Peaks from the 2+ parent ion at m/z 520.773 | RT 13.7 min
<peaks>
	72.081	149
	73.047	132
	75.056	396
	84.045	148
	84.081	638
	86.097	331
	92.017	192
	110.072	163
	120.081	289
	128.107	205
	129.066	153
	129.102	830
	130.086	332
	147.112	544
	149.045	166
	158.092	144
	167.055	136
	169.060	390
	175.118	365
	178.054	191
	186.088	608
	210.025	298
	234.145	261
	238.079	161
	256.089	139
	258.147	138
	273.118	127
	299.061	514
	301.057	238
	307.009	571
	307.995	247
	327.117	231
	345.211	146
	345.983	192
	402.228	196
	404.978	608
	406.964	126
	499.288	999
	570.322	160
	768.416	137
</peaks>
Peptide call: GQSPTAPGPTK
Match confidence: confident, 99%
PTMs: none
Monoisotopic mass: 1039.5298 Da
Backbone bonds with an ion: 7 of 10
Measured neutral mass: 1039.531 Da
Order not fixed by the main ion series: G1-Q2, P4-T5, P9-T10
Peak identities: 147.112 [y1], 345.211 [y3], 402.228 [y4], 499.288 [y5], 570.322 [y6], 768.416 [y8], 186.088 [b2], 273.118 [b3], 129.102 [y1-H2O], 130.086 [y1-NH3], 169.060 [b2-NH3], 256.089 [b3-NH3], 158.092 [a2], 84.081 [immonium K-NH3]

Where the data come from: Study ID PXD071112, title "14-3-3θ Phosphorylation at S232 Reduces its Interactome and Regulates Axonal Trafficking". The origin of the sample is Mus musculus. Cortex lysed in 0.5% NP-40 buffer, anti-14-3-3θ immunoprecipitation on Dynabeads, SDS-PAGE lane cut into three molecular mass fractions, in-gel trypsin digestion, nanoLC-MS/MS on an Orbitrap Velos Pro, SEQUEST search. Recorded for this sample: material: cerebral cortex; genotype: 14-3-3θ S232A knock-in; sex: female; time: 3 months of age; extract: anti-14-3-3θ immunoprecipitation. enzyme=trypsin. Note that the data were acquired on LTQ Orbitrap Velos with HCD fragmentation.